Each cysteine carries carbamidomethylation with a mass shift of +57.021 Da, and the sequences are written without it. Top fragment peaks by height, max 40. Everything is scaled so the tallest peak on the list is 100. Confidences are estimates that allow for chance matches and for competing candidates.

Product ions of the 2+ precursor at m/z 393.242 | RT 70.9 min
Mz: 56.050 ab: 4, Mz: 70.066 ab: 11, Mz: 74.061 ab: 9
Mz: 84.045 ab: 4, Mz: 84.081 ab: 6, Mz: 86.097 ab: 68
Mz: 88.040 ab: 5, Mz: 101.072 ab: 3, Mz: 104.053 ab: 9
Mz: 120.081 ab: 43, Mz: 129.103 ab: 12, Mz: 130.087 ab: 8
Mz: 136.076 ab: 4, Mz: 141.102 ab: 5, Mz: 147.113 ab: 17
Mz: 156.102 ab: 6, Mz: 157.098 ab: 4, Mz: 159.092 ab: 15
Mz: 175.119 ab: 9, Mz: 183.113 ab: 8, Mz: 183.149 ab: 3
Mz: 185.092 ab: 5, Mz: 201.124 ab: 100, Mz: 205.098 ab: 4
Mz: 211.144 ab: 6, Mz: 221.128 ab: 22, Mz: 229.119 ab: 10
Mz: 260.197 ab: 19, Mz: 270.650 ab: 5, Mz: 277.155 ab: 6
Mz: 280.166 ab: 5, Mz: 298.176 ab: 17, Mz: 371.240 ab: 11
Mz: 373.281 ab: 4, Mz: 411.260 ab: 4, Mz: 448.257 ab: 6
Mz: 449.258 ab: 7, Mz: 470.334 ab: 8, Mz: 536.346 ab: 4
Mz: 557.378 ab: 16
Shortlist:
* DISPLLK	75%
* SLPVELK	20%
More than one peptide fits the precursor and some of the fragments.
Neutral mass: 784.469 Da
Identified fragments (top candidate): 70.066 is P immonium, 84.081 is K-NH3 immonium, 86.097 is L/I immonium, 88.040 is a(1), 129.103 is y(1)-H2O, 130.087 is y(1)-NH3, 147.113 is y(1), 157.098 is SP-CO internal, 183.149 is PL-CO internal, 185.092 is SP internal, 201.124 is a(2), 211.144 is PL internal, 229.119 is b(2), 260.197 is y(2), 280.166 is ISP-H2O internal, 298.176 is ISP internal, 373.281 is y(3), 411.260 is ISPL internal, 470.334 is y(4)

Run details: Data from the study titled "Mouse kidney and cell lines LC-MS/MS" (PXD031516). Sample species: Mus musculus. The enzyme used for digestion was trypsin. Dissociation method: HCD.